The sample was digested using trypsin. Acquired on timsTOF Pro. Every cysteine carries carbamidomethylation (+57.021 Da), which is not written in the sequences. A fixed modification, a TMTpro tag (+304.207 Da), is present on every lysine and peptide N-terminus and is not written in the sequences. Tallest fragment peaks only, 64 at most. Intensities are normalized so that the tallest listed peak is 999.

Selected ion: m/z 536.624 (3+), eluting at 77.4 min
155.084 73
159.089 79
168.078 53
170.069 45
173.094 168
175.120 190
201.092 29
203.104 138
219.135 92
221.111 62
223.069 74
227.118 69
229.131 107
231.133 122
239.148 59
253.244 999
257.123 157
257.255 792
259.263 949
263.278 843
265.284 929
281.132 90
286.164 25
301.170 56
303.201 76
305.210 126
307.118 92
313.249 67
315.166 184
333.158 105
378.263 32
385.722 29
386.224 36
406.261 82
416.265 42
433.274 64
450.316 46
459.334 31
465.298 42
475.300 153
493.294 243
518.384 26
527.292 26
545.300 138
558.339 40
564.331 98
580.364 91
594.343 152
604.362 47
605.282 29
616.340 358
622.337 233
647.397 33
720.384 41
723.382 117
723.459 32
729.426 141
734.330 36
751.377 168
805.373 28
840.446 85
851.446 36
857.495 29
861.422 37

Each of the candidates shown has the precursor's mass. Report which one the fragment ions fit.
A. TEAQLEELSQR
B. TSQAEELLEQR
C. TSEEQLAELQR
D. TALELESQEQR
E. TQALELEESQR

Candidate C, TSEEQLAELQR. Matched b and y fragment ions: 2 for A, 4 for B, 10 for C, 2 for D and 2 for E.

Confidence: very high
Explained peaks:
  175.120 y1
  378.263 a1
  406.261 b1
  416.265 y3
  465.298 a2
  493.294 b2
  527.292 y4-H2O
  545.300 y4
  594.343 a3
  616.340 y5
  622.337 b3
  723.382 a4
  729.426 y6
  751.377 b4
  840.446 y7-NH3
  857.495 y7
  861.422 b5-H2O